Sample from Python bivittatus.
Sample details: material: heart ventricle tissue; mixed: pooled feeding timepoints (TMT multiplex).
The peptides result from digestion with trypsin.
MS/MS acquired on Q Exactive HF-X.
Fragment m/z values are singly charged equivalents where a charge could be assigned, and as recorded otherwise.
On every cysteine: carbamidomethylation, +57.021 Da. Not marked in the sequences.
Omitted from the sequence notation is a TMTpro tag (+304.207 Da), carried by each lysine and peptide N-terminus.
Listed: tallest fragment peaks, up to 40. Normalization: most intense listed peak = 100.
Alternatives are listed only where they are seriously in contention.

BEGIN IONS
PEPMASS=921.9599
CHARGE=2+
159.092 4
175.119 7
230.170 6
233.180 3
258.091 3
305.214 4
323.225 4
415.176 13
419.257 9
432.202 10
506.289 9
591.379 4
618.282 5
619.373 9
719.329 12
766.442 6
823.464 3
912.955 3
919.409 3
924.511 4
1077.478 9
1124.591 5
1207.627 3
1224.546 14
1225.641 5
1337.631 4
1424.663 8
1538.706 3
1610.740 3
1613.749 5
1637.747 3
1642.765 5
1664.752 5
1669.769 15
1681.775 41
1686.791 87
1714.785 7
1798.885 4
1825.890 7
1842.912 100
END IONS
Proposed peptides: {"NSIFGTAETWPCR": 0.99}
PTMs: only the fixed ones; Calculated mass: 1841.9055 Da; Precursor error: -0.1 ppm; Explained intensity: 56%; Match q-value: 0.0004; Source protein: Heme-binding protein 1 (HEBP1, A0A9F2KVR3); Protein's organism: Python bivittatus; Neutral mass: 1841.905 Da
Peak assignments: {"175.119": "y1 +R", "432.202": "y3 +PC", "618.282": "y4 +W", "719.329": "y5 +T", "919.409": "y7 +AE", "1077.478": "y9 +GT", "1224.546": "y10 +F", "1337.631": "y11 +I", "1424.663": "y12 +S", "419.257": "b1 +N", "506.289": "b2 +S", "619.373": "b3 +I", "766.442": "b4 +F", "823.464": "b5 +G", "924.511": "b6 +T", "1124.591": "b8 +AE", "1225.641": "b9 +T", "415.176": "y3-NH3", "1207.627": "b9-H2O", "591.379": "a3", "912.955": "precursor-H2O(2+)", "1842.912": "precursor", "159.092": "imm. W", "305.214": "whole tag"}